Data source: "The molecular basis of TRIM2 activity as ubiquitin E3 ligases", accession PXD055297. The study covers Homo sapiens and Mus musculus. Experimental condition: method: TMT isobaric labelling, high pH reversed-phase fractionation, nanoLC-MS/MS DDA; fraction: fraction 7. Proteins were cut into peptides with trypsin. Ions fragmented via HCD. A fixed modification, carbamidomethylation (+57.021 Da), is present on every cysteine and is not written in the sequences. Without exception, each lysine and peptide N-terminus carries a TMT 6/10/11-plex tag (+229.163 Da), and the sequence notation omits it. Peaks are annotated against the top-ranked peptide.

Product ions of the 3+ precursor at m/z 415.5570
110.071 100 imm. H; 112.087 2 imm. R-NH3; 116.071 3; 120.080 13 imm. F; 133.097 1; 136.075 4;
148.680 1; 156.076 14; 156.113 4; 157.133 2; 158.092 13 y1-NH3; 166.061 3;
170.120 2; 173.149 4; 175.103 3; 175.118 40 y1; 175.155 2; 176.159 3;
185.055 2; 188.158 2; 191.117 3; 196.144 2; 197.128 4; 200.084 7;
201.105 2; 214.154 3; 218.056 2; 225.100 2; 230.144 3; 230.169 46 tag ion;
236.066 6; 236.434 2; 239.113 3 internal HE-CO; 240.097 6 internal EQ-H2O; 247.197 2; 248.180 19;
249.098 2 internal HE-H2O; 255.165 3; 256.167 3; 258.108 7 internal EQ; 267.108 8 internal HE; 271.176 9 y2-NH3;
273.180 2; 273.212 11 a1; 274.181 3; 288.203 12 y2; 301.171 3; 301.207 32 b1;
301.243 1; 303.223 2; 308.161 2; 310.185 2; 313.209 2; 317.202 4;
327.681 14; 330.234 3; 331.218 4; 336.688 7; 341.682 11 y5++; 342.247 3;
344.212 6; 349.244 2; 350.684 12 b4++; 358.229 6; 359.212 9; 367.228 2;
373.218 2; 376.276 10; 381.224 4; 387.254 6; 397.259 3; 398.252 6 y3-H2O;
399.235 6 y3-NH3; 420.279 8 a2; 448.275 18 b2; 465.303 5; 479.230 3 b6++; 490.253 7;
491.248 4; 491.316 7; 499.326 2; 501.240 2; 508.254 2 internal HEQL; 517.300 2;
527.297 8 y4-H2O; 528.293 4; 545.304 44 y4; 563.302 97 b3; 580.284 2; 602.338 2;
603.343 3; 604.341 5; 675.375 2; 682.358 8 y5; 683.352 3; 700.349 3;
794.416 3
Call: AFDHEQLR, toss-up, 50%; or AFDHEQIR, toss-up, 50%
Mass alone cannot separate the I and L versions.